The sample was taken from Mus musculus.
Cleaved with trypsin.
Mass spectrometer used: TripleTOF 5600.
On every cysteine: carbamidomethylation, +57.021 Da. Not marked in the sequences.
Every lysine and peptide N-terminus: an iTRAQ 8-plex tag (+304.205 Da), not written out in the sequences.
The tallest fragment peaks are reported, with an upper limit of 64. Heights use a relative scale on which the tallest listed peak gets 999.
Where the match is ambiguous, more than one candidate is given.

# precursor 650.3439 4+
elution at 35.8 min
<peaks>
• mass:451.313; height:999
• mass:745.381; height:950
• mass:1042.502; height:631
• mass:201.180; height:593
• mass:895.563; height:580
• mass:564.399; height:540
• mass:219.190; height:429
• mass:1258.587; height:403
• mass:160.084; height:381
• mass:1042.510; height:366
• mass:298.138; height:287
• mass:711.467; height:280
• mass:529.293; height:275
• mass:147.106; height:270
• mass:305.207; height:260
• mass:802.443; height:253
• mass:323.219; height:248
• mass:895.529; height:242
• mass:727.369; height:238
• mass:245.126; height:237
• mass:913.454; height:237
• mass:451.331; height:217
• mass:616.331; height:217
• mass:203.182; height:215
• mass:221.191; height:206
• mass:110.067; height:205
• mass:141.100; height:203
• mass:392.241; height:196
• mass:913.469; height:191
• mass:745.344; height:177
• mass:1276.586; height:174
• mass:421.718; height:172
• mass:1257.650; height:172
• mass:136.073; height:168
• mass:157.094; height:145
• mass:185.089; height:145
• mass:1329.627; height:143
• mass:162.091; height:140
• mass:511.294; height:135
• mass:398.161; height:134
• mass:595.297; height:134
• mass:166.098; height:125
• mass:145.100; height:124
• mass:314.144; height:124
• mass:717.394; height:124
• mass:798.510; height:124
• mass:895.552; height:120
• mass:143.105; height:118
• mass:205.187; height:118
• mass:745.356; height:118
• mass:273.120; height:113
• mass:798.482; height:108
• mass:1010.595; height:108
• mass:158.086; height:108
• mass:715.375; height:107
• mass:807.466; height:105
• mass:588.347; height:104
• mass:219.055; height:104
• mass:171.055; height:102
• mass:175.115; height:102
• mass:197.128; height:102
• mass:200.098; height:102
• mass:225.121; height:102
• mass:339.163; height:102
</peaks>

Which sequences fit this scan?
SHSEPAEFSAQLDPSFIK (prob. 99%)

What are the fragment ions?
ion	m/z
internal EPA	298.138
b1+	392.241
b5++	421.718
y1+	451.313
b2-H2O+	511.294
b2+	529.293
y2+	564.399
a3+	588.347
b8++	595.297
b3+	616.331
y3+	711.467
b4-H2O+	727.369
b4+	745.381
y4+	798.510
y5+	895.552
b6+	913.469
y6+	1010.595
b7+	1042.510
b9-H2O+	1258.587
b9+	1276.586
b10-H2O+	1329.627

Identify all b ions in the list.
b1, b2, b3, b4, b5, b6, b7, b8 and b9.